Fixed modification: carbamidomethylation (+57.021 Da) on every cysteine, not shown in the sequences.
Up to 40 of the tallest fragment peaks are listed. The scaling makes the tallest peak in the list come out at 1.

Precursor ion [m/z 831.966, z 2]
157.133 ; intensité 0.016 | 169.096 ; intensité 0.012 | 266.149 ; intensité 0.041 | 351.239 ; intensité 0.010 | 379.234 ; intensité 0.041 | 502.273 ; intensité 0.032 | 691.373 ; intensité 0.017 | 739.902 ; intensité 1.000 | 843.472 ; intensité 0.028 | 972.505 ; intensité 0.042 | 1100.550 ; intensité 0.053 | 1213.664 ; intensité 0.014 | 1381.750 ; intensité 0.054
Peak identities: a(2)+ = 157.133, int PA = 169.096, int PPA = 266.149, a(4)+ = 351.239, b(4)+ = 379.234, y(4)+ = 502.273, y(12)++ = 691.373, y(13)++ = 739.902, y(7)+ = 843.472, y(8)+ = 972.505, y(9)+ = 1100.550, y(10)+ = 1213.664, y(12)+ = 1381.750
Possible identities:
* ALPPAIQEEVLAQQR [0.99]
Molecular formula: C73H123N21O23
Monoisotopic mass: 1661.9101 Da
Intensity explained: 100%
Taxon: Homo sapiens

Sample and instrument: In terms of species, the sample is from Homo sapiens. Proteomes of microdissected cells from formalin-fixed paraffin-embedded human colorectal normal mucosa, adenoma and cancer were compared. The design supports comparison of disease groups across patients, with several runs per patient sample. Sample conditions: material: colorectal tissue, microdissected cells (FFPE); clinical group: adenoma. Frag. method: HCD.